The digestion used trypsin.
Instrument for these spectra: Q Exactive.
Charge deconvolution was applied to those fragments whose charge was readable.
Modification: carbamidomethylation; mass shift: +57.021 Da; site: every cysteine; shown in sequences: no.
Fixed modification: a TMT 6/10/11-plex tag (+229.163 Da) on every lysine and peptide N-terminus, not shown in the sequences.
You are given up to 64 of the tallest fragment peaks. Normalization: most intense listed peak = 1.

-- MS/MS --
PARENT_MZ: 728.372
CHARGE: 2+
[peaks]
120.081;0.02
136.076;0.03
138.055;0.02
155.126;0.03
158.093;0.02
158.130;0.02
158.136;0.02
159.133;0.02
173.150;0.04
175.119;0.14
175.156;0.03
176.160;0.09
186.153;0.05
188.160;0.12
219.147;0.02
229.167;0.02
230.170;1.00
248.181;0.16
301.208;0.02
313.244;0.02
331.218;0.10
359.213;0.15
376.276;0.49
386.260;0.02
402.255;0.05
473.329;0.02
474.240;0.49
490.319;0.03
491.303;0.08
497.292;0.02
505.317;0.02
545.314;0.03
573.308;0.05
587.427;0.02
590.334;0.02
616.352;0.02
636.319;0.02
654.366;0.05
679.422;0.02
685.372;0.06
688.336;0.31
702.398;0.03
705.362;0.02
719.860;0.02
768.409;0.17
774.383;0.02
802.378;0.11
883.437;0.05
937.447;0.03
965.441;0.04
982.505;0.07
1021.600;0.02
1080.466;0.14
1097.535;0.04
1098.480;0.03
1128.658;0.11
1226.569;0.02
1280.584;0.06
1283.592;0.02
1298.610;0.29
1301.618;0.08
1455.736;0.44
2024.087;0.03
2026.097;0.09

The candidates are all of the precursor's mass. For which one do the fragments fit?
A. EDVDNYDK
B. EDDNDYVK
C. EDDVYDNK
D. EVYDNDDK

Answer: A (EDVDNYDK). Number of matched b and y ions: 14 for A, 6 for B, 9 for C and 6 for D.

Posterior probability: 99%
Fragment assignments:
| m/z | ion |
|---|---|
| 230.170 | tag ion |
| 474.240 | b2 |
| 376.276 | y1 |
| 1455.736 | precursor |
| 688.336 | b4 |
| 768.409 | y4 |
| 359.213 | b1 |
| 1080.466 | b7 |
| 802.378 | b5 |
| 331.218 | a1 |
| 491.303 | y2 |
| 982.505 | y6 |
| 573.308 | b3 |
| 883.437 | y5 |
| 654.366 | y3 |
| 1097.535 | y7 |
| 965.441 | b6 |
| 136.076 | immonium Y |
| 545.314 | a3 |
| 937.447 | a6 |
| 774.383 | a5 |
| 719.860 | precursor-NH3^2 |